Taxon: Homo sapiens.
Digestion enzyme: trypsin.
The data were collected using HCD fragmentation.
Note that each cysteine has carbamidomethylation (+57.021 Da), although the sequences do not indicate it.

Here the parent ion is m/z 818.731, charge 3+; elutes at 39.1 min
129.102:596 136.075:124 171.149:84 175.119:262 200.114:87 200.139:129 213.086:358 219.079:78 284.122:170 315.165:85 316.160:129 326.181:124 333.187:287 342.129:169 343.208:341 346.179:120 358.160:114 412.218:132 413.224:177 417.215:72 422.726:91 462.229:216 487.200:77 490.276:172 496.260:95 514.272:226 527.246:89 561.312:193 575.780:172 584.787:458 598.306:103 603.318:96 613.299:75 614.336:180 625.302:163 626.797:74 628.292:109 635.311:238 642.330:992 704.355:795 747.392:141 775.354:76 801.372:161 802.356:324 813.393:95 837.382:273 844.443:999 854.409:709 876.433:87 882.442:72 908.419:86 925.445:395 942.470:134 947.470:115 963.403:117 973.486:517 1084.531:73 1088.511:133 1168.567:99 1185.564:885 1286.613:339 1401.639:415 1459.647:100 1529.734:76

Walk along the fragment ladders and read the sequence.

The precursor's neutral mass is 2453.171 Da, given m/z 818.731 and charge 3+.

y ladder as read from the C-terminus, with water plus a proton (19.018) as the base:
y1 175.119: +156.101 = R
y3 343.208: +168.089 = possibly A + P
y4 490.276: +147.068 = F
y5 561.312: +71.036 = A
y6 747.392: +186.080 = W
y7 844.443: +97.051 = P
y8 973.486: +129.043 = E
y9 1088.511: +115.025 = D
y10 1185.564: +97.053 = P
y11 1286.613: +101.049 = T
y12 1401.639: +115.026 = D
y13 1529.734: +128.095 = K
From the end of the y ladder to the whole peptide (MH+): 924.44 = unidentified residues

b series, read from the N-terminus, starting from a proton (1.007):
b? 200.114: +199.107 = possibly A + Q
b? 413.224: +213.110 = possibly G + R, or N + V
b? 514.272: +101.048 = T
b? 642.330: +128.058 = Q
b? 854.409: +212.079 = possibly D + P
b? 925.445: +71.036 = A
b? 1168.567: +243.122 = possibly D + K, or R + S

These singly charged ions give only part of the sequence: (199.107 Da)(213.110 Da)TQ(212.079 Da)AKDTPDEPWAF(168.089 Da)R.

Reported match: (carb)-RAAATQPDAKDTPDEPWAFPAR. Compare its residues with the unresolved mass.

199.107: (carb)-R, 199.107 by calculation
213.110: AAA, 213.111 by calculation
212.079: PD, 212.080 by calculation
168.089: PA, 168.090 by calculation
The whole peptide comes to 2453.172 Da, against 2453.171 measured.

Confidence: very strong, 99%
Assigned peaks: y1 = 175.12 | y3 = 343.21 | y4 = 490.28 | y5 = 561.31 | y6 = 747.39 | y7 = 844.44 | y7++ = 422.73 | y8 = 973.49 | y9 = 1088.51 | y10 = 1185.56 | y11 = 1286.61 | y12 = 1401.64 | y13 = 1529.73 | b1 = 200.11 | b4 = 413.22 | b5 = 514.27 | b6 = 642.33 | b8 = 854.41 | b9 = 925.45 | b11 = 1168.57 | b11++ = 584.79 | b12++ = 635.31 | y3-NH3 = 326.18 | b5-H2O = 496.26 | b6-NH3 = 625.30 | b8-NH3 = 837.38 | b9-NH3 = 908.42 | b11-H2O++ = 575.78 | b12-NH3++ = 626.80 | a6 = 614.34 | internal-AK = 200.14 | internal-PD = 213.09 | internal-PDA = 284.12 | internal-DAK = 315.17 | internal-PDE = 342.13 | internal-PDAK = 412.22 | internal-PDAKD = 527.25 | internal-PDAKDT = 628.29